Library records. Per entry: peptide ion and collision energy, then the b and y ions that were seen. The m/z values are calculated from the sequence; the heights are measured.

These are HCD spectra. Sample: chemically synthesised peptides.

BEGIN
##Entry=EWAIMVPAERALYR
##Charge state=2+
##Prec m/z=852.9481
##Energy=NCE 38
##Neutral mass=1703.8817
m/z  rel_int  ion
175.119  624  y1
316.129  643  b2
338.182  55  y2
387.166  1000  b3
451.266  52  y3
488.272  241  y8^2
500.250  266  b4
522.303  231  y4
537.806  113  y9^2
603.327  115  y10^2
631.291  77  b5
659.869  97  y11^2
678.405  88  y5
695.387  140  y12^2
730.359  48  b6
788.427  218  y13^2
975.537  514  y8
1074.605  155  y9
1205.646  184  y10
1318.730  76  y11
1389.767  69  y12
1530.777  57  b13
END

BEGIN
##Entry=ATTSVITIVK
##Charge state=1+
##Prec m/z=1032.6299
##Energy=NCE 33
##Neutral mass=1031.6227
m/z  rel_int  ion
147.113  275  y1
173.092  82  b2
246.181  521  y2
359.265  260  y3
361.172  449  b4
460.240  1000  b5
460.313  994  y4
674.372  551  b7
759.497  123  y7
787.456  104  b8
886.524  90  b9
END

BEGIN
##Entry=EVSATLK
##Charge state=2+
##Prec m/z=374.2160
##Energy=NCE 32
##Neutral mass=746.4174
m/z  rel_int  ion
147.113  592  y1
229.118  24  b2
260.160  25  y5^2
260.197  382  y2
361.245  452  y3
432.282  244  y4
519.314  1000  y5
618.382  41  y6
END